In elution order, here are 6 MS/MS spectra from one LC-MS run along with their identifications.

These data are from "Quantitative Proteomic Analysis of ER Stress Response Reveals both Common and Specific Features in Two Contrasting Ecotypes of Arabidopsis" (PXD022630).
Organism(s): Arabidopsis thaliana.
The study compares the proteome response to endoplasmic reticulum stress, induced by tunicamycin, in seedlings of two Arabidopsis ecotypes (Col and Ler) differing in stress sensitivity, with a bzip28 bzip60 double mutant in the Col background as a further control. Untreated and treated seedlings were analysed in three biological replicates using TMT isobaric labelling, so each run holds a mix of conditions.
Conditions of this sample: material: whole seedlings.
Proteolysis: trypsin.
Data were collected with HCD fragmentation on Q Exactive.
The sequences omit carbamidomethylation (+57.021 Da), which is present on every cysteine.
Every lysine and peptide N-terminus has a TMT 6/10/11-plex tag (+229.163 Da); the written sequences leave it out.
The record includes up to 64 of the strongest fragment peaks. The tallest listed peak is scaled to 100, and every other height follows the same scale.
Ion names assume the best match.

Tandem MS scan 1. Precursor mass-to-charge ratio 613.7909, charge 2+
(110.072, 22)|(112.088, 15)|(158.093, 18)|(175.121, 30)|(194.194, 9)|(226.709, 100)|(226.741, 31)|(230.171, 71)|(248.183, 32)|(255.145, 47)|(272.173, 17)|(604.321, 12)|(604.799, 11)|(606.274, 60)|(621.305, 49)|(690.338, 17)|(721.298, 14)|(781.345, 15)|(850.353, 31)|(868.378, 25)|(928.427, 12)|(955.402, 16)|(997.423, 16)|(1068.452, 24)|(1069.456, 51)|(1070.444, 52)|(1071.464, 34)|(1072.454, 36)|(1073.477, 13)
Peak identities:
175.121	y1 +R
272.173	y2 +P
606.274	y5 +CSS
721.298	y6 +D
850.353	y7 +E
621.305	b3 +FED
781.345	b4 +C
868.378	b5 +S
955.402	b6 +S
158.093	y1-NH3
255.145	y2-NH3
604.799	precursor-H2O^2
112.088	imm(R-NH3)
230.171	tag ion
Top candidate: FEDCSSPR - 0.99

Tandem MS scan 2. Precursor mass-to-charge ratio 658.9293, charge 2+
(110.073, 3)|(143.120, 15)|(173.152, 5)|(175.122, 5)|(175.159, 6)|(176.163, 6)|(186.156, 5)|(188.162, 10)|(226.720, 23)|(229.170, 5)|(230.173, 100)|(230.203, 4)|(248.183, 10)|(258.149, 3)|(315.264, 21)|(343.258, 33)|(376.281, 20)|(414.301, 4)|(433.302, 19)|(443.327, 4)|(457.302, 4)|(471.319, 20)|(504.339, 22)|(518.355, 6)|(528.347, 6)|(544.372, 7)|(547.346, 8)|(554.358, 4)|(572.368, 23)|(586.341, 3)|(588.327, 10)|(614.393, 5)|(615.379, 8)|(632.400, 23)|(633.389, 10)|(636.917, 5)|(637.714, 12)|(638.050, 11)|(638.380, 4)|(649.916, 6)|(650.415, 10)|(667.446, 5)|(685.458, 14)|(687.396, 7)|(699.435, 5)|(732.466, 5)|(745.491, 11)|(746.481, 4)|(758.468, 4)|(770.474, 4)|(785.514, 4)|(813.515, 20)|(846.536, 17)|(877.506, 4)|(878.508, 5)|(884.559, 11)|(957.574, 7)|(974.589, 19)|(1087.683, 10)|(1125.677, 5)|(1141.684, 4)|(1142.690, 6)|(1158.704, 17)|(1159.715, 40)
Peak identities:
376.281	y1 +K
433.302	y2 +G
504.339	y3 +A
632.400	y4 +Q
745.491	y5 +I
846.536	y6 +T
974.589	y7 +Q
343.258	b1 +L
471.319	b2 +Q
572.368	b3 +T
685.458	b4 +I
813.515	b5 +Q
884.559	b6 +A
614.393	y4-H2O
615.379	y4-NH3
957.574	y7-NH3
554.358	b3-H2O
667.446	b4-H2O
315.264	a1
443.327	a2
544.372	a3
785.514	a5
649.916	precursor-H2O^2
650.415	precursor-NH3^2
230.173	tag ion
Top candidate: LQTIQAGK - 0.99

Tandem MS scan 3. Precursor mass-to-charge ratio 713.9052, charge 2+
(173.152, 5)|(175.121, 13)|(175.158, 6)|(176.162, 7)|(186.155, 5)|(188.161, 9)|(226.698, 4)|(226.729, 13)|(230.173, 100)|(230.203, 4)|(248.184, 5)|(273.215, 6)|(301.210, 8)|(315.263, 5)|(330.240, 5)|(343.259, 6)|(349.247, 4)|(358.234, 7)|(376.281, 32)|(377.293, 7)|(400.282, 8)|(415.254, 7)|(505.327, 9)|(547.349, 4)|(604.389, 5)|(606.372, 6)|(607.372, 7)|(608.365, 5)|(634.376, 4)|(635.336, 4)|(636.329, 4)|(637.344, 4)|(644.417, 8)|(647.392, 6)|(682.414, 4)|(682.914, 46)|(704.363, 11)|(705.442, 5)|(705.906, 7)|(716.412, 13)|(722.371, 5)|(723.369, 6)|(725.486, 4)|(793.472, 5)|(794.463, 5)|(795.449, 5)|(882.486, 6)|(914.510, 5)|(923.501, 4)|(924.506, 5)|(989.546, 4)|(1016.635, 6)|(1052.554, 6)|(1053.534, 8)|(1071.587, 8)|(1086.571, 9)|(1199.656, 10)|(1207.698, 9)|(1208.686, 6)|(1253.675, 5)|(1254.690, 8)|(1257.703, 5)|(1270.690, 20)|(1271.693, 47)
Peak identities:
376.281	y1 +K
505.327	y2 +E
606.372	y3 +T
705.442	y4 +V
635.336	b3 +FEE
722.371	b4 +S
704.363	b4-H2O
349.247	a1
230.173	tag ion
636.329	b3 13C
Top candidate: FEESVTEK - 0.90

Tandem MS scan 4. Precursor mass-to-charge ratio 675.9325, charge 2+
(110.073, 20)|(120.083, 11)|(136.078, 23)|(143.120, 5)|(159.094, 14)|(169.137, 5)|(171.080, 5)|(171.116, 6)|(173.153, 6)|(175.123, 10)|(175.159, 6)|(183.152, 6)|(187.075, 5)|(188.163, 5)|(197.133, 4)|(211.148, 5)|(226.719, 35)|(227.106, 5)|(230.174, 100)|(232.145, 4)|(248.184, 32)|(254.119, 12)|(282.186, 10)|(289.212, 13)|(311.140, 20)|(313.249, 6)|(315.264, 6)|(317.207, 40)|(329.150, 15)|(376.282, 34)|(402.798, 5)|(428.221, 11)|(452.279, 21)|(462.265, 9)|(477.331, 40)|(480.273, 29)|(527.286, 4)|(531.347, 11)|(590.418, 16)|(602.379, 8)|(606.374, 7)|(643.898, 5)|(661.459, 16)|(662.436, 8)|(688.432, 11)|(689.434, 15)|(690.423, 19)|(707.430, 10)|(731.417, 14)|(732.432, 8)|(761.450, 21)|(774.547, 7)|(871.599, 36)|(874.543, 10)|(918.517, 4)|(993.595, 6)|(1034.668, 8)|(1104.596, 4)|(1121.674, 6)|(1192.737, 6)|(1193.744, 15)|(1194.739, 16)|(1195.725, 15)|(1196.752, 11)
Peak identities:
376.282	y1 +K
477.331	y2 +T
590.418	y3 +I
661.459	y4 +A
774.547	y5 +L
871.599	y6 +P
1034.668	y7 +Y
317.207	b1 +S
480.273	b2 +Y
690.423	b4 +PL
761.450	b5 +A
874.543	b6 +I
462.265	b2-H2O
289.212	a1
452.279	a2
282.186	int PLA
136.078	imm(Y)
230.174	tag ion
Top candidate: SYPLAITK - 0.99

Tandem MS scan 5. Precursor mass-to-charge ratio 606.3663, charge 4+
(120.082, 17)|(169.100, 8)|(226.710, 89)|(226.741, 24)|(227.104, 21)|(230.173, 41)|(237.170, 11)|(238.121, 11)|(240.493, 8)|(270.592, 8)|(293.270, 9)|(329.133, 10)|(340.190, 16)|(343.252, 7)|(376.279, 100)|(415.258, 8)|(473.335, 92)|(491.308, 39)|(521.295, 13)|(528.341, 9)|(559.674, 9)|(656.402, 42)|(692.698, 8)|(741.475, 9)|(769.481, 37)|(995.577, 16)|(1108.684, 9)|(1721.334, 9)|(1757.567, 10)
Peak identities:
376.279	y1 +K
473.335	y2 +P
237.170	y2^2
415.258	b2 +NA
528.341	b3 +L
656.402	b5 +AG
769.481	b6 +L
995.577	b8 +PE
1108.684	b9 +I
169.100	int PA
227.104	int PE
329.133	int PAC
340.190	int LPE
230.173	tag ion
Top candidate: NALAGLPEILVSTPACIPK - 0.90

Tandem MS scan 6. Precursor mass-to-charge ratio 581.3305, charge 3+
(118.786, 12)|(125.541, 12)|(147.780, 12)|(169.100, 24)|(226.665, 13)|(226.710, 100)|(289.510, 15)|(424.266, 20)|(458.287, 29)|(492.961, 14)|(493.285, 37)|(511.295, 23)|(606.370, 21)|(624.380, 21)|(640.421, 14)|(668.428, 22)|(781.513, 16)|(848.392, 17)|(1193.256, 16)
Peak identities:
848.392	y6
458.287	b2 +DI
668.428	b4 +PI
781.513	b5 +L
640.421	a4
Top candidate: DIPILLGEWWDR - 0.90